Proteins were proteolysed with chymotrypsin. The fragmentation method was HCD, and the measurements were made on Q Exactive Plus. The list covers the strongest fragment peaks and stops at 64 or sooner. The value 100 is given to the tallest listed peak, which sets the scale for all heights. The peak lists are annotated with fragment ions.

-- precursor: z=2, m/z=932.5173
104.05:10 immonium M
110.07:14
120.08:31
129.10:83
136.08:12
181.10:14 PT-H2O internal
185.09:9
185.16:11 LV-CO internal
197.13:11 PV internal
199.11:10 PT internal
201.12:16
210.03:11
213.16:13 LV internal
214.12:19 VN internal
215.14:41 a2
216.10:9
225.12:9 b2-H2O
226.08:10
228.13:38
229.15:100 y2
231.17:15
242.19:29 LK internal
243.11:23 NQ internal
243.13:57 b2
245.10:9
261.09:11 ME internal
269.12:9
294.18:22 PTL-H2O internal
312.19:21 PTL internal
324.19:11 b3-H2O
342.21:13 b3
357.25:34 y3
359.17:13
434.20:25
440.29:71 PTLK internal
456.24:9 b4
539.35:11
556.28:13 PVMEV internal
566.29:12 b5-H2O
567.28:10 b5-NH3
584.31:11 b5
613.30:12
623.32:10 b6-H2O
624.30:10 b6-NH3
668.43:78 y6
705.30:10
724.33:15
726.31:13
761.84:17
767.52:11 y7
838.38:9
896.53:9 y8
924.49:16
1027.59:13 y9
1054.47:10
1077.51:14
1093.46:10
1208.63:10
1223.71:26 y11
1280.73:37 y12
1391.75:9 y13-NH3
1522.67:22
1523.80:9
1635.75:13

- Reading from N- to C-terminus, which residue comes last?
  Leucine or isoleucine [L/I].

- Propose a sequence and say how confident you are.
  ELVNQGPVMEVPTLKPL 99%

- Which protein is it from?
  Calcium/calmodulin-dependent protein kinase kinase 2 (CAMKK2, Q96RR4), residues 268 to 284.

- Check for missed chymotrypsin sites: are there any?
  Cleavage was missed after L2 and L14, for a total of 2.

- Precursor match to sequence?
  m/z (calc) = 932.5161; error = +1.3 ppm.

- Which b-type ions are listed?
  b2, b3, b4 and b5.